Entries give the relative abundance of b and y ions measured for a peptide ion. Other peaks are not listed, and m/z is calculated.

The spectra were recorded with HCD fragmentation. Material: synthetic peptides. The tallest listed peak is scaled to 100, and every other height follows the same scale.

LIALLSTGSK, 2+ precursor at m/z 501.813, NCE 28
227.175/26 <b2>
291.166/3 <y3>
298.213/13 <b3>
392.214/3 <y4>
411.297/3 <b4>
479.246/12 <y5>
592.330/19 <y6>
705.414/17 <y7>
776.451/100 <y8>
889.535/6 <y9>

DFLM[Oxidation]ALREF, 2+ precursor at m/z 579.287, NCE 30
263.103/78 <b2>
376.187/26 <b3>
391.697/10 <y6++>
448.239/36 <y7++>
451.230/36 <y3>
564.314/34 <y4>
635.351/99 <y5>
782.387/100 <y6>
863.444/13 <b7>
895.471/43 <y7>

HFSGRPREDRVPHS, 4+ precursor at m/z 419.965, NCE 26
106.050/10 <y1>
243.109/4 <y2>
285.135/9 <b2>
293.148/6 <b5++>
298.169/6 <y5++>
323.167/3 <b8+++>
340.162/4 <y3>
355.683/28 <y6++>
361.509/22 <b9+++>
413.543/22 <b10+++>
435.897/4 <y11+++>
439.230/3 <y4>
446.566/6 <b11+++>
464.908/29 <y12+++>
478.916/14 <b12+++>
484.246/25 <b8++>
513.931/100 <y13+++>
524.603/35 <b13+++>
541.760/6 <b9++>
546.781/7 <y9++>
595.331/4 <y5>

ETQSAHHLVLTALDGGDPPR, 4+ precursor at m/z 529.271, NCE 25
175.119/6 <y1>
185.116/22 <y3++>
242.629/5 <y4++>
272.172/8 <y2>
299.651/5 <y6++>
357.164/5 <y7++>
369.224/100 <y3>
452.717/1 <b8++>
484.251/10 <y4>
502.251/8 <b9++>
506.263/2 <b14+++>
525.271/3 <b15+++>
541.273/8 <y5>
558.793/13 <b10++>
598.294/19 <y6>
609.317/22 <b11++>
644.836/53 <b12++>
701.378/13 <b13++>
713.321/20 <y7>
758.891/16 <b14++>
787.402/4 <b15++>
815.913/2 <b16++>
873.426/3 <b17++>
904.427/1 <b8>
1003.496/5 <b9>
1116.580/3 <b10>

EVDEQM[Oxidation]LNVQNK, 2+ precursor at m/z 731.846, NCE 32
147.113/30 <y1>
229.118/22 <b2>
261.156/100 <y2>
344.145/18 <b3>
389.214/65 <y3>
473.188/6 <b4>
488.283/65 <y4>
495.755/3 <y8++>
601.246/9 <b5>
602.326/88 <y5>
715.410/67 <y6>
748.282/6 <b6>
861.366/2 <b7>
862.445/45 <y7>
990.504/16 <y8>
1074.477/2 <b9>
1119.546/10 <y9>
1234.573/21 <y10>

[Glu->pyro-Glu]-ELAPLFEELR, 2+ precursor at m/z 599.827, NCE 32
175.119/8 <y1>
225.123/2 <b2>
288.203/18 <y2>
296.160/2 <b3>
393.213/17 <b4>
403.724/1 <y6++>
417.246/12 <y3>
452.250/77 <y7++>
487.769/4 <y8++>
506.297/5 <b5>
546.288/35 <y4>
693.357/100 <y5>
806.441/34 <y6>
903.493/40 <y7>
974.531/2 <y8>

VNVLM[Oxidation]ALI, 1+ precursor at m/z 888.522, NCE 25
214.119/10 <b2>
245.186/2 <y2>
313.187/31 <b3>
426.271/19 <b4>
463.258/25 <y4>
573.307/40 <b5>
576.343/14 <y5>
644.344/100 <b6>
675.411/5 <y6>
757.428/92 <b7>

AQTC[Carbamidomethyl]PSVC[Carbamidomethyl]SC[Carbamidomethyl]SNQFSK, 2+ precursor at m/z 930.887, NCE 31
147.113/3 <y1>
200.103/41 <b2>
234.145/10 <y2>
301.151/23 <b3>
381.213/7 <y3>
461.181/7 <b4>
623.315/7 <y5>
700.800/39 <y12++>
710.347/9 <y6>
780.816/18 <y13++>
870.377/12 <y7>
957.409/22 <y8>
1117.440/52 <y9>
1216.509/13 <y10>
1303.541/10 <y11>
1400.593/100 <y12>
1560.624/12 <y13>
1661.672/4 <y14>

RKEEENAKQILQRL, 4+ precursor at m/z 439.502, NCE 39
132.102/24 <y1>
207.627/5 <b3++>
272.148/2 <b4++>
285.203/11 <b2>
288.203/13 <y2>
329.174/3 <b8+++>
336.669/7 <b5++>
371.860/6 <b9+++>
393.691/9 <b6++>
414.246/7 <b3>
416.262/97 <y3>
429.209/6 <b7++>
493.257/10 <b8++>
529.346/100 <y4>
543.289/13 <b4>
557.286/19 <b9++>
642.430/35 <y5>
672.331/10 <b5>
770.488/14 <y6>
786.374/13 <b6>
857.411/15 <b7>
985.506/7 <b8>

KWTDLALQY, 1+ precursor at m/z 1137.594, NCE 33
310.140/13 <y2>
315.182/20 <b2>
416.229/23 <b3>
423.224/6 <y3>
494.261/3 <y4>
531.256/64 <b4>
607.345/3 <y5>
644.340/56 <b5>
715.377/100 <b6>
823.420/2 <y7>
828.461/96 <b7>
956.520/44 <b8>
1009.499/2 <y8>